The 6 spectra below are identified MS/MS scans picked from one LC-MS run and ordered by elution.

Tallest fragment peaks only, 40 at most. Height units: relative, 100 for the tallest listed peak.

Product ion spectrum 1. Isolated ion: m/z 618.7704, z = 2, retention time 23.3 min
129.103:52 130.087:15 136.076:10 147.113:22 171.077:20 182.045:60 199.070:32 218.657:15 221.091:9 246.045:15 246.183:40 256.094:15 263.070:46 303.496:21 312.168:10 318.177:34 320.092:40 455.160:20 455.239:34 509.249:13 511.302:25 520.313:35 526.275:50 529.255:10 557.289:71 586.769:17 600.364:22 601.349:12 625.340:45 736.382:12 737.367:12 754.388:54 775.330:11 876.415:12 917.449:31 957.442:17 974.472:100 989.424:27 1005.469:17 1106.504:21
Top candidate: DM(ox)GYEVAHNGK
Reliability: confident
Annotation:
- 974.472: y(9)
- 754.388: y(7)
- 129.103: y(1)-18
- 526.275: y(5)
- 263.070: b(2)
- 625.340: y(6)
- 320.092: b(3)
- 455.239: y(4)
- 318.177: y(3)
- 199.070: b(2)-64
- 917.449: y(8)
- 147.113: y(1)
- 957.442: y(9)-17
- 586.769: parent-64^2
- 256.094: b(3)-64
- 130.087: y(1)-17
- 509.249: y(5)-17
- 736.382: y(7)-18
- 737.367: y(7)-17
- 136.076: Imm-Y
- 221.091: internal GY

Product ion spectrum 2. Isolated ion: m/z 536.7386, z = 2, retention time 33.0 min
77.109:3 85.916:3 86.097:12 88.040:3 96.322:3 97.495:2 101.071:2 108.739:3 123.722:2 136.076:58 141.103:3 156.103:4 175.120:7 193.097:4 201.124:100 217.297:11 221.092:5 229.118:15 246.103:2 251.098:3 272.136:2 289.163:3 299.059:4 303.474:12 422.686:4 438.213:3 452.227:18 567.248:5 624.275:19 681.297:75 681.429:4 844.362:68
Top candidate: DIYGGDYNR
Reliability: confident
Annotation:
- 201.124: a(2)
- 681.297: y(6)
- 844.362: y(7)
- 136.076: Imm-Y
- 624.275: y(5)
- 452.227: y(3)
- 229.118: b(2)
- 86.097: Imm-L/I
- 175.120: y(1)
- 567.248: y(4)
- 221.092: internal YG
- 422.686: y(7)^2
- 193.097: internal YG-28
- 289.163: y(2)
- 88.040: a(1)
- 272.136: y(2)-17

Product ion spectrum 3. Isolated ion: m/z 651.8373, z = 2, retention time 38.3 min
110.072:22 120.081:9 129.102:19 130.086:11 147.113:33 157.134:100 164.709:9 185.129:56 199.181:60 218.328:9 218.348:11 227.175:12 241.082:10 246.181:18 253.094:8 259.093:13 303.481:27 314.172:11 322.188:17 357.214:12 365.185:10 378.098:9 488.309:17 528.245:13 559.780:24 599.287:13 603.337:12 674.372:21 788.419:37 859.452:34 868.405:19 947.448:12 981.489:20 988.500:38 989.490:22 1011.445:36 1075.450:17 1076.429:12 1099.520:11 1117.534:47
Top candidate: AIHLSYEDNLK
Reliability: fairly confident
Annotation:
- 157.134: a(2)
- 185.129: b(2)
- 147.113: y(1)
- 559.780: y(9)^2
- 110.072: Imm-H
- 981.489: y(8)
- 129.102: y(1)-18
- 868.405: y(7)
- 322.188: b(3)
- 357.214: y(3)-17
- 130.086: y(1)-17

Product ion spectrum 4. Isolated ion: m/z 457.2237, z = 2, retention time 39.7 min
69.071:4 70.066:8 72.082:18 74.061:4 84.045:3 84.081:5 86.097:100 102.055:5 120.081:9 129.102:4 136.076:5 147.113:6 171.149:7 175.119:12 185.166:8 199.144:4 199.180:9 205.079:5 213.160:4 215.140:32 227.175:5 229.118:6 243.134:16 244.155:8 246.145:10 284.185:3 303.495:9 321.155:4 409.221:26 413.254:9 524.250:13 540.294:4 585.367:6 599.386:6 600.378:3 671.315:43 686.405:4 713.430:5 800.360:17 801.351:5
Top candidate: IEFDAYR
Reliability: confident
Annotation:
- 86.097: Imm-L/I
- 671.315: y(5)
- 215.140: a(2)
- 409.221: y(3)
- 800.360: y(6)
- 243.134: b(2)
- 524.250: y(4)
- 175.119: y(1)
- 120.081: Imm-F
- 102.055: Imm-E
- 136.076: Imm-Y
- 321.155: y(2)-17
- 84.045: Imm-E-18

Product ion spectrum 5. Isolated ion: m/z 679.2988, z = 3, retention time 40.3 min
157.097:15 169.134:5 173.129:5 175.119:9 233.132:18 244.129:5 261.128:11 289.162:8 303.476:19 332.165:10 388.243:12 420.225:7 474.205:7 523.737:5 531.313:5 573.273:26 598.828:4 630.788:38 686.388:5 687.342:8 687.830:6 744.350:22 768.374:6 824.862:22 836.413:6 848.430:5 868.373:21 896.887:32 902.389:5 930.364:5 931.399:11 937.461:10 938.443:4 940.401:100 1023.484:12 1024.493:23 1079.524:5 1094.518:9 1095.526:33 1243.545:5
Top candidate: GVSGSC[+58.0055]NIDVVC[+58.0055]PEGDGRR
Reliability: fairly confident
Annotation:
- 940.401: y(17)^2
- 630.788: y(11)^2
- 896.887: y(16)^2
- 573.273: y(10)^2
- 824.862: y(14)^2
- 744.350: y(13)^2
- 868.373: y(15)^2
- 157.097: b(2)
- 388.243: y(3)
- 931.399: b(18)^2
- 175.119: y(1)
- 474.205: y(8)^2
- 768.374: y(7)-18
- 523.737: y(9)^2
- 244.129: b(3)
- 1243.545: y(11)-17

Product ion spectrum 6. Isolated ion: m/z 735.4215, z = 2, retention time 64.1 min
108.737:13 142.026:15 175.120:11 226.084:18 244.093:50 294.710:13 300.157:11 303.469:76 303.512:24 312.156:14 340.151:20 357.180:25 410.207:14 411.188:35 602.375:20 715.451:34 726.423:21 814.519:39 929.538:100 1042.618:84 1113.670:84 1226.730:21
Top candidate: QDIALDVLNTIVR
Reliability: confident
Annotation:
- 929.538: y(8)
- 1042.618: y(9)
- 1113.670: y(10)
- 244.093: b(2)
- 814.519: y(7)
- 411.188: b(4)-17
- 715.451: y(6)
- 357.180: b(3)
- 726.423: parent-18^2
- 340.151: b(3)-17
- 602.375: y(5)
- 226.084: b(2)-18
- 410.207: b(4)-18
- 300.157: internal DIA
- 175.120: y(1)

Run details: Biological source: Drosophila melanogaster. Cells were separated with a subcellular protein fractionation kit with an adapted MNase step, then digested by iST with SP3. Peptides were run on nanoLC C18 with a 50-min gradient and DDA on a Q Exactive HF or Orbitrap Exploris 480. Sample conditions: material: cultured cells; medium: Schneider's Drosophila medium; time: 48 h. Digested with trypsin. The fragmentation method was HCD, and the measurements were made on Q Exactive HF.